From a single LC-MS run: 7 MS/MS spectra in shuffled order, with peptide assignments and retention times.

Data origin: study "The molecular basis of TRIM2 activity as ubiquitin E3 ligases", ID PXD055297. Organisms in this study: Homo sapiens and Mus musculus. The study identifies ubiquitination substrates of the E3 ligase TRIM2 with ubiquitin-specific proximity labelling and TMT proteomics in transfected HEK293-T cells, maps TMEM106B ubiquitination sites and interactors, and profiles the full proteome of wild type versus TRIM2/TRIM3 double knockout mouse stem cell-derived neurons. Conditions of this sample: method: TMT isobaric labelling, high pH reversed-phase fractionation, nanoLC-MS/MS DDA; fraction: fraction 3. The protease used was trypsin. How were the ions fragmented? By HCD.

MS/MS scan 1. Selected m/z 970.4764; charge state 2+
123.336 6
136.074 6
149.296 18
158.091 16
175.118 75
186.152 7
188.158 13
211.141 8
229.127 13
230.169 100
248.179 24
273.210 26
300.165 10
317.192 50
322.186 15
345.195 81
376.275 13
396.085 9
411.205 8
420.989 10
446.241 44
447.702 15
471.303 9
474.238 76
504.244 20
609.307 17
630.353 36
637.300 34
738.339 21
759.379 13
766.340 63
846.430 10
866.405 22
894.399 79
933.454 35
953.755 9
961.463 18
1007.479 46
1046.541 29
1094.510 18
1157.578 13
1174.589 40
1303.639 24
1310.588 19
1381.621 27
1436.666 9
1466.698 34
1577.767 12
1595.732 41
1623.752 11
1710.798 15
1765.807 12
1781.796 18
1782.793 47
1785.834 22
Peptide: (tmt)-DEYEQLSSEALEAAR
ID confidence: 99%
Could also be: none in contention
Explained peaks: 175.118 = y1 | 317.192 = y3 | 630.353 = y6 | 846.430 = y8 | 933.454 = y9 | 1046.541 = y10 | 1174.589 = y11 | 1303.639 = y12 | 1466.698 = y13 | 1595.732 = y14 | 345.195 = b1 | 474.238 = b2 | 637.300 = b3 | 766.340 = b4 | 894.399 = b5 | 1007.479 = b6 | 1094.510 = b7 | 1310.588 = b9 | 1381.621 = b10 | 1623.752 = b12 | 1765.807 = b14 | 158.091 = y1-NH3 | 229.127 = y2-NH3 | 300.165 = y3-NH3 | 1157.578 = y11-NH3 | 609.307 = a3 | 866.405 = a5 | 961.463 = parent-H2O(2+) | 136.074 = Imm-Y | 230.169 = tag ion
Eluted at 66.6 min

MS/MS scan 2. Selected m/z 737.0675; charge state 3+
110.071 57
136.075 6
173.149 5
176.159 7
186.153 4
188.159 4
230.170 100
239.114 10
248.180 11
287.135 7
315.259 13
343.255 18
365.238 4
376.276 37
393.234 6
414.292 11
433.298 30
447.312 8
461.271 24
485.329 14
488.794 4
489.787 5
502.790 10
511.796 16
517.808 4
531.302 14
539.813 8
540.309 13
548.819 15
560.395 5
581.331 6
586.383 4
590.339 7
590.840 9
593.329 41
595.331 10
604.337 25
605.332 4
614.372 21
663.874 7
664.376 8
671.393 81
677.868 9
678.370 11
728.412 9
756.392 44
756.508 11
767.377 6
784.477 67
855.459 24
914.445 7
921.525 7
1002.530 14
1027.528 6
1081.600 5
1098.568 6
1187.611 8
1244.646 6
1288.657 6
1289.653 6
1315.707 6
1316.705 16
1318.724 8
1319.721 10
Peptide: (tmt)-IAAEGIHTGQFVYC(cam)GK(tmt)
ID confidence: 99%
Could also be: none in contention
Explained peaks: 376.276 = y1 | 433.298 = y2 | 593.329 = y3 | 756.392 = y4 | 855.459 = y5 | 1002.530 = y6 | 1187.611 = y8 | 1288.657 = y9 | 343.255 = b1 | 414.292 = b2 | 485.329 = b3 | 614.372 = b4 | 671.393 = b5 | 784.477 = b6 | 461.271 = b7(2+) | 511.796 = b8(2+) | 540.309 = b9(2+) | 604.337 = b10(2+) | 677.868 = b11(2+) | 502.790 = b8-H2O(2+) | 531.302 = b9-H2O(2+) | 595.331 = b10-H2O(2+) | 315.259 = a1 | 239.114 = int(HT) | 287.135 = int(TGQ) | 110.071 = Imm-H | 136.075 = Imm-Y | 230.170 = tag ion | 678.370 = b11(2+) isotope | 1289.653 = y9 isotope
Eluted at 58.3 min

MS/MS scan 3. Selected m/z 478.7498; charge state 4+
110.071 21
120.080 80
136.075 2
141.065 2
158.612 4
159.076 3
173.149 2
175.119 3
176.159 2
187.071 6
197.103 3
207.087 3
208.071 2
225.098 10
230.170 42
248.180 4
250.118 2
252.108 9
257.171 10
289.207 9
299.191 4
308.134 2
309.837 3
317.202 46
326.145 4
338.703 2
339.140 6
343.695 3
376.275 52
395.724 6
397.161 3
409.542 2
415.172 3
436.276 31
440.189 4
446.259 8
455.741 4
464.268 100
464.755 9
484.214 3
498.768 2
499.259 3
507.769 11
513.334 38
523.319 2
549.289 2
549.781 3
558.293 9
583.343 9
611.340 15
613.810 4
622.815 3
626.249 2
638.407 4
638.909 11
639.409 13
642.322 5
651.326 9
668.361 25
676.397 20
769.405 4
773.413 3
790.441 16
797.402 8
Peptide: (tmt)-SFFGETSHNYHK(tmt)
ID confidence: 99%
Could also be: none in contention
Explained peaks: 376.275 = y1 | 513.334 = y2 | 257.171 = y2(2+) | 676.397 = y3 | 338.703 = y3(2+) | 790.441 = y4 | 395.724 = y4(2+) | 309.837 = y5(3+) | 507.769 = y6(2+) | 558.293 = y7(2+) | 622.815 = y8(2+) | 651.326 = y9(2+) | 317.202 = b1 | 464.268 = b2 | 611.340 = b3 | 668.361 = b4 | 797.402 = b5 | 773.413 = y4-NH3 | 455.741 = y5-NH3(2+) | 498.768 = y6-H2O(2+) | 499.259 = y6-NH3(2+) | 549.289 = y7-H2O(2+) | 549.781 = y7-NH3(2+) | 613.810 = y8-H2O(2+) | 642.322 = y9-H2O(2+) | 446.259 = b2-H2O | 289.207 = a1 | 436.276 = a2 | 583.343 = a3 | 769.405 = a5 | 159.076 = int(GE-CO) | 187.071 = int(GE) | 197.103 = int(SH-CO) | 207.087 = int(SH-H2O) | 225.098 = int(SH) | 252.108 = int(HN) | 308.134 = int(TSH-H2O) | 326.145 = int(TSH) | 339.140 = int(SHN) | 415.172 = int(HNY) | 440.189 = int(TSHN) | 110.071 = Imm-H | 120.080 = Imm-F | 136.075 = Imm-Y | 230.170 = tag ion
Eluted at 40.1 min

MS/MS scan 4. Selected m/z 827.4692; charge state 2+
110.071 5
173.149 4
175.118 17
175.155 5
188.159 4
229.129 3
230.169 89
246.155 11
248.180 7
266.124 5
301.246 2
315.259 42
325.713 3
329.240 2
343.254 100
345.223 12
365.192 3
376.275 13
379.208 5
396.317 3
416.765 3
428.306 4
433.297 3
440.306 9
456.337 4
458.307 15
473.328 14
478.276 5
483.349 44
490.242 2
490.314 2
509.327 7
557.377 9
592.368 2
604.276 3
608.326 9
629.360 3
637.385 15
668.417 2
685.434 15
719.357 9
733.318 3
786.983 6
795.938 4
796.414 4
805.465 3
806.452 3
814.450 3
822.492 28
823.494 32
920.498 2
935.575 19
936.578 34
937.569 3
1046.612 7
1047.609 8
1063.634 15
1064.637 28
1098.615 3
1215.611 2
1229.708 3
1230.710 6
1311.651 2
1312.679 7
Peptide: (tmt)-LPC(triox)QLHQVIVAR
ID confidence: 90%
Could also be: none in contention
Explained peaks: 175.118 = y1 | 246.155 = y2 | 345.223 = y3 | 458.307 = y4 | 557.377 = y5 | 685.434 = y6 | 822.492 = y7 | 935.575 = y8 | 1063.634 = y9 | 343.254 = b1 | 440.306 = b2 | 719.357 = b4 | 229.129 = y2-NH3 | 805.465 = y7-NH3 | 1046.612 = y9-NH3 | 315.259 = a1 | 266.124 = int(HQ) | 365.192 = int(HQV) | 379.208 = int(QLH) | 478.276 = int(LHQV) | 110.071 = Imm-H | 230.169 = tag ion | 1047.609 = y9-NH3 isotope
Eluted at 68.3 min

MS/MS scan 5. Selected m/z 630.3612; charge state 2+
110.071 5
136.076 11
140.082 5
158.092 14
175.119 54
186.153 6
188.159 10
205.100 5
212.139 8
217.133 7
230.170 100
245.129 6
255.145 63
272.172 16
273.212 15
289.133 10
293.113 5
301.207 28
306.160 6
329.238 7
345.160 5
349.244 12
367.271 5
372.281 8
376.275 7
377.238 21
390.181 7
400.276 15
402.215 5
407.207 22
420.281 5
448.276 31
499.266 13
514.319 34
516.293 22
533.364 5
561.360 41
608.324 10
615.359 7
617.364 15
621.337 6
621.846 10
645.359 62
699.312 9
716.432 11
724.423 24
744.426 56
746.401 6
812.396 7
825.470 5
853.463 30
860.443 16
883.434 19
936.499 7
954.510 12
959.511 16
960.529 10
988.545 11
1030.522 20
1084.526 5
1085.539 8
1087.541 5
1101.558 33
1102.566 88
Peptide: (tmt)-AVNMVPFPR
ID confidence: 99%
Could also be: none in contention
Explained peaks: 175.119 = y1 | 272.172 = y2 | 516.293 = y4 | 615.359 = y5 | 746.401 = y6 | 860.443 = y7 | 959.511 = y8 | 301.207 = b1 | 400.276 = b2 | 514.319 = b3 | 645.359 = b4 | 744.426 = b5 | 988.545 = b7 | 158.092 = y1-NH3 | 255.145 = y2-NH3 | 402.215 = y3-NH3 | 499.266 = y4-NH3 | 273.212 = a1 | 372.281 = a2 | 617.364 = a4 | 716.432 = a5 | 621.846 = parent-NH3(2+) | 217.133 = int(PF-CO) | 245.129 = int(PF) | 345.160 = int(VNM) | 230.170 = tag ion
Eluted at 63.9 min

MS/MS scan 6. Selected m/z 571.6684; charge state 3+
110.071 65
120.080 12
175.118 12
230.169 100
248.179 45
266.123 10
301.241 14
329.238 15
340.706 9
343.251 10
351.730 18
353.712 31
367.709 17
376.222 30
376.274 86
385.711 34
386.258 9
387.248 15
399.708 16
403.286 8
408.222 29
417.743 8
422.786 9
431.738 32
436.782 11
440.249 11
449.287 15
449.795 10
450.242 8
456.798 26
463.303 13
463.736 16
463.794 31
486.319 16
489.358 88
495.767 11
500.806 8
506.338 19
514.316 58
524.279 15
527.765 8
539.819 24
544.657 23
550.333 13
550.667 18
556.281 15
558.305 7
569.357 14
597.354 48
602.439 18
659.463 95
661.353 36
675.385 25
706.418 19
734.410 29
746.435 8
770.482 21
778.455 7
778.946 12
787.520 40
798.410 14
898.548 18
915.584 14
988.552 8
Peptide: (tmt)-VGQM(ox)HQQGILK(tmt)
ID confidence: 99%
Could also be: none in contention
Explained peaks: 376.274 = y1 | 489.358 = y2 | 602.439 = y3 | 659.463 = y4 | 787.520 = y5 | 915.584 = y6 | 329.238 = b1 | 386.258 = b2 | 514.316 = b3 | 661.353 = b4 | 798.410 = b5 | 399.708 = b5(2+) | 463.736 = b6(2+) | 527.765 = b7(2+) | 556.281 = b8(2+) | 898.548 = y6-NH3 | 597.354 = b4-CH4SO | 734.410 = b5-CH4SO | 301.241 = a1 | 486.319 = a3 | 550.333 = parent-CH4SO(3+) | 266.123 = int(HQ) | 110.071 = Imm-H | 230.169 = tag ion | 550.667 = parent-CH4SO(3+) isotope
Eluted at 33.1 min

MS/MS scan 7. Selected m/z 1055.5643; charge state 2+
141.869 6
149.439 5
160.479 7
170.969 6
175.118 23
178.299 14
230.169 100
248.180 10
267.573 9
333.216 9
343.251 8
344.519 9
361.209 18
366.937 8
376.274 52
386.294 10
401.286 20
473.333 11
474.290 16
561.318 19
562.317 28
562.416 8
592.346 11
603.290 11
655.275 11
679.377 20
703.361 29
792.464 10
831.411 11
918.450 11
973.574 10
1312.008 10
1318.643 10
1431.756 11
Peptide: (tmt)-MINDGASWTIISTDK(tmt)
ID confidence: 99%
Could also be: none in contention
Explained peaks: 376.274 = y1 | 592.346 = y3 | 679.377 = y4 | 792.464 = y5 | 361.209 = b1 | 474.290 = b2 | 703.361 = b4 | 831.411 = b6 | 918.450 = b7 | 1318.643 = b10 | 1431.756 = b11 | 333.216 = a1 | 230.169 = tag ion
Eluted at 80.7 min